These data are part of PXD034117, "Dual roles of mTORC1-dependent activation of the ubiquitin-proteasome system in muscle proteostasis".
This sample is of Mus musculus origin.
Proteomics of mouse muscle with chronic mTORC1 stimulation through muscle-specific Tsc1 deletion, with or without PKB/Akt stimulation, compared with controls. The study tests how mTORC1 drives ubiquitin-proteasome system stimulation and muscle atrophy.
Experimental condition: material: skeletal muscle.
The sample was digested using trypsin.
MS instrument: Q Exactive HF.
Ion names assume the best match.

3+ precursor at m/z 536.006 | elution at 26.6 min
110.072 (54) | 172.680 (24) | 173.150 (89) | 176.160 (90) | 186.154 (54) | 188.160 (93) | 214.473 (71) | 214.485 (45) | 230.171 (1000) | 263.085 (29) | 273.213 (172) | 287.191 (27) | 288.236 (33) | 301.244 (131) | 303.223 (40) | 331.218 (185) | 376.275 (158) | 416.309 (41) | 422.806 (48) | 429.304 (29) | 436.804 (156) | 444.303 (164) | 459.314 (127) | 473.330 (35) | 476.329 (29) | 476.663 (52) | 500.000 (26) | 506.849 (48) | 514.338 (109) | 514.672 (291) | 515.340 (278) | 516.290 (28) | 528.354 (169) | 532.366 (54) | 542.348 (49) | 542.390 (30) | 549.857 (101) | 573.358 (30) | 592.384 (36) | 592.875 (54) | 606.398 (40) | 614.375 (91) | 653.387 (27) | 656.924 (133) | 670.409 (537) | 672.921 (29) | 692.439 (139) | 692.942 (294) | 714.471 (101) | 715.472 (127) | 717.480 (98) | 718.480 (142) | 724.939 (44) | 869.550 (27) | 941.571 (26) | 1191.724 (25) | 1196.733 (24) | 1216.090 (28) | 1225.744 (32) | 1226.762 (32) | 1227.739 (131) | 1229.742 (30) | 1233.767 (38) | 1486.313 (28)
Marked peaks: 376.28 = y1+, 331.22 = b1+, 444.30 = b2+, 515.34 = b3+, 436.80 = b4++, 542.35 = b6++, 459.31 = y2-CH4SO+, 573.36 = y3-CH4SO+, 670.41 = y4-CH4SO+, 476.33 = b5-H2O++, 303.22 = a1+, 416.31 = a2+, 514.67 = precursor-CH4SO+++, 230.17 = intact tag
Candidate sequences: {"[+229.1629]-TLAK[+229.1629]PNM[+15.9949]K[+229.1629]": "confident, 99%"}
Formula: C63[13C]12H131N14[15N]3O18S
Theoretical neutral mass: 1604.9892 Da
Explained intensity: 47%
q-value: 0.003
Species: Mus musculus
Observed mass: 1604.996 Da